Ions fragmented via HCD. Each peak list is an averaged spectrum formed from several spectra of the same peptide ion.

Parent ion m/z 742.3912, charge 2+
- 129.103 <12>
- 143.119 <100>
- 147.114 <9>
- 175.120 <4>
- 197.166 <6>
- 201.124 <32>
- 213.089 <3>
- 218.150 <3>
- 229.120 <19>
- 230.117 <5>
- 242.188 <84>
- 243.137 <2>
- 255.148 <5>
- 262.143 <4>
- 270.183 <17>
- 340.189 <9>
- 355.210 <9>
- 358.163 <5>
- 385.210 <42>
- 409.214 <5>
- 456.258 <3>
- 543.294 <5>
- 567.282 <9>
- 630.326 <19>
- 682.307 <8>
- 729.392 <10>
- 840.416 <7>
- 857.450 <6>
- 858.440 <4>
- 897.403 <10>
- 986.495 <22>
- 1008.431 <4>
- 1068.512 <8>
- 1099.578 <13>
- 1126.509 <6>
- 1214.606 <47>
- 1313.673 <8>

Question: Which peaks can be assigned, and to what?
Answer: {"y_1 +K": 147.11, "y_2 +A": 218.15, "y_3 +H": 355.21, "y_4 +T": 456.26, "y_5 +S": 543.29, "y_6 +S": 630.33, "y_7 +V": 729.39, "y_8 +Q": 857.45, "y_9 +E": 986.50, "y_10 +I": 1099.58, "y_11 +D": 1214.61, "y_12 +V": 1313.67, "b_2 +[+57.0215]-LV": 270.18, "b_3 +D": 385.21, "y_1-H2O": 129.10, "y_2-NH3": 201.12, "a_1": 143.12, "a_2": 242.19, "int(DI)": 229.12, "int(IE)": 243.14, "int(DIE)": 358.16, "y_8 iso1": 858.44}

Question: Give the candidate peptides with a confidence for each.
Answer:
  [+57.0215]-LVDIEQVSSTHAK (prob. 99%)